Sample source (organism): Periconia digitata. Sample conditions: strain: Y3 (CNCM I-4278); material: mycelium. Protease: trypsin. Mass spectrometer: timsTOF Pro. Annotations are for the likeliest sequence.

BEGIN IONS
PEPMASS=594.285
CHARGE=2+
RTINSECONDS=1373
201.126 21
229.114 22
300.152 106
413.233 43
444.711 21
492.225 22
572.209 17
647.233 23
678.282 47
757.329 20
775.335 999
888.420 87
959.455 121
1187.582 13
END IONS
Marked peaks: y5+ 492.225 | y7+ +GE 678.282 | y8+ +P 775.335 | y9+ +L 888.420 | y9++ 444.711 | y10+ +A 959.455 | b2+ +DI 229.114 | b3+ +A 300.152 | b4+ +L 413.233 | y8-H2O+ 757.329 | a2+ 201.126 | int(PGEGC[Carbamidomethyl]A) 572.209
Candidate: DIALPGEGC[Carbamidomethyl]AGK (90%)
PTMs: carbamidomethylation on C9
Chemical formula: C49H82N14O18S
Theoretical neutral mass: 1186.5652 Da
Intensity explained: 98%
Bonds covered: 5 of 11
Measured neutral mass: 1186.555 Da